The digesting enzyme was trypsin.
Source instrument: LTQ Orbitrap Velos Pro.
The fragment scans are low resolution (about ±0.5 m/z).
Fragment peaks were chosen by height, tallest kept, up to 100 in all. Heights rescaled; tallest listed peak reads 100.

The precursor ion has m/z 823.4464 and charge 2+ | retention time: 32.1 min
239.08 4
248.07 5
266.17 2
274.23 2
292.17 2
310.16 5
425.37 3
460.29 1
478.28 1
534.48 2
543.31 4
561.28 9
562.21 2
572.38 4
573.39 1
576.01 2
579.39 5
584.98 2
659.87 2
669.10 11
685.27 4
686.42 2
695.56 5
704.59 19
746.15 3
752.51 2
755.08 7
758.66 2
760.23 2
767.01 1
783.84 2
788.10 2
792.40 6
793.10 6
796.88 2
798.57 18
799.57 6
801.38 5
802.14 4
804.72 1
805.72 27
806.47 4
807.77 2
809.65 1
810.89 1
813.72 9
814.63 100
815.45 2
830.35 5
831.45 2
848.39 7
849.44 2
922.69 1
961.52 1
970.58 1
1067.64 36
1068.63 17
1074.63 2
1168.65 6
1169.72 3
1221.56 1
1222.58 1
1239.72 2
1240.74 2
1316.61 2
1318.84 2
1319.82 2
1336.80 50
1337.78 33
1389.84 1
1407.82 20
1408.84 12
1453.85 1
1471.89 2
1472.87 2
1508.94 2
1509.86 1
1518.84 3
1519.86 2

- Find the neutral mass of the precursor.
  Taking the proton mass 1.00728 off the m/z and then multiplying by 2 gives 1644.878 Da.

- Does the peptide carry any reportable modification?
  Nope.

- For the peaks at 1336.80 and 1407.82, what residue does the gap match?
  The peaks are 71.02 apart, matching alanine (A) with residue mass 71.04.

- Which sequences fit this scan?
  1) HTAPATPGDLLFHIR - 99%

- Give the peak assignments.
  239.08 = b2 | 292.17 = b3-H2O | 310.16 = b3 | 425.37 = y3 | 561.28 = b6-H2O | 562.21 = b6-H2O M+1 | 572.38 = y4 | 573.39 = y4 M+1 | 579.39 = b6 | 584.98 = y10^2 | 659.87 = y12-H2O^2 | 669.10 = y12^2 | 695.56 = y13-H2O^2 | 704.59 = y13^2 | 755.08 = y14^2 | 798.57 = y6 | 799.57 = y6 M+1 | 814.63 = precursor-H2O^2 | 830.35 = b9-H2O | 831.45 = b9-H2O M+1 | 848.39 = b9 | 849.44 = b9 M+1 | 961.52 = b10 | 1067.64 = y9 | 1068.63 = y9 M+1 | 1074.63 = b11 | 1168.65 = y10 | 1169.72 = y10 M+1 | 1239.72 = y11 | 1240.74 = y11 M+1 | 1318.84 = y12-H2O | 1336.80 = y12 | 1337.78 = y12 M+1 | 1407.82 = y13 | 1408.84 = y13 M+1

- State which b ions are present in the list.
  b2, b3, b6, b9, b10 and b11.